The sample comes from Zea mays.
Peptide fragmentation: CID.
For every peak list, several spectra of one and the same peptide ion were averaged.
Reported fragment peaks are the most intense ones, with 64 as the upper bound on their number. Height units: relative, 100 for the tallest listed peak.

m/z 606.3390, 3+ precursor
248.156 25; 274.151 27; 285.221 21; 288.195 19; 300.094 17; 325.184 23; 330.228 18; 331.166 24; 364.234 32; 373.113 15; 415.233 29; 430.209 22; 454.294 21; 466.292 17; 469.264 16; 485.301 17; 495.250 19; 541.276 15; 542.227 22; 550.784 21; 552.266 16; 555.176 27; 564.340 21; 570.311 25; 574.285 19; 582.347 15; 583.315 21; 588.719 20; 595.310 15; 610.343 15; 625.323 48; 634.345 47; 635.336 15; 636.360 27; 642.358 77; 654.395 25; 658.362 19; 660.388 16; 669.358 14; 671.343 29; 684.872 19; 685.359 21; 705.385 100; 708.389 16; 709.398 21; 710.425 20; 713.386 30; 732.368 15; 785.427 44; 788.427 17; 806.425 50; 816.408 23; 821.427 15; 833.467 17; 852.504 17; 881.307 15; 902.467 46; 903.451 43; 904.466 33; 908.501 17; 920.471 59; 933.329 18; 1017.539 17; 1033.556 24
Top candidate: MGLLQVAAINTAMAALTK, 99%
Residues whose order the peaks leave open: M1-L4, Q5-V6, M13-L16, T17-K18
Fragment annotation: y2 248.156, y6 634.345, y7 705.385, y8 806.425, y9 920.471, y10 1033.556, b4 415.233, b6 642.358, b7 713.386, y5-H2O 485.301, y8-H2O 788.427, y9-H2O 902.467, y9-NH3 903.451, b6-NH3 625.323, a3 274.151, LLQV internal 454.294, y9-NH3 isotope 904.466